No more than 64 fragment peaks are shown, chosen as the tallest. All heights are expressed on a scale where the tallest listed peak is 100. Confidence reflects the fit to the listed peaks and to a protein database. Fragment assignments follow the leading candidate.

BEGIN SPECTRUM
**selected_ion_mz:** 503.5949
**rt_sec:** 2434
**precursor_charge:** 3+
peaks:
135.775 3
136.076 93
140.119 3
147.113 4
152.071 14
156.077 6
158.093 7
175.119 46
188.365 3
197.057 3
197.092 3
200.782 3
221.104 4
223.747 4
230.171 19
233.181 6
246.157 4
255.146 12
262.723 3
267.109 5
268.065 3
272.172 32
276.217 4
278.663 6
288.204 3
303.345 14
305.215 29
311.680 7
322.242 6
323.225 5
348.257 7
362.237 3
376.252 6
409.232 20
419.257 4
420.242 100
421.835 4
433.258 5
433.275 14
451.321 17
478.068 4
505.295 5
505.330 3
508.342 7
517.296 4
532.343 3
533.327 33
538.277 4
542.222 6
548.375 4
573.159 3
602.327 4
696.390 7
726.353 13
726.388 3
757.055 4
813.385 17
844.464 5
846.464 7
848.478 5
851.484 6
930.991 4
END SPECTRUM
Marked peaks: 175.119 (y1) | 272.172 (y2) | 409.232 (y3) | 538.277 (y4) | 726.353 (y6) | 813.385 (y7) | 420.242 (b1) | 533.327 (b2) | 696.390 (b3) | 158.093 (y1-NH3) | 255.146 (y2-NH3) | 505.330 (a2) | 267.109 (int(EH)) | 136.076 (immonium Y) | 305.215 (tag ion)
Peptide candidates:
1. (tmtpro)-DLYSSTEHPR	0.99
Theoretical neutral mass: 1507.7592 Da | Precursor error: +2.5 ppm | Explained intensity: 61% | Backbone bonds with an ion: 8 of 9 | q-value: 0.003

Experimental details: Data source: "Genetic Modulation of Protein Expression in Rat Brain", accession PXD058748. The material is from Rattus norvegicus. Conditions of this sample: material: whole brain. The digest was prepared with trypsin. Acquisition details: instrument Orbitrap Fusion, fragmentation HCD.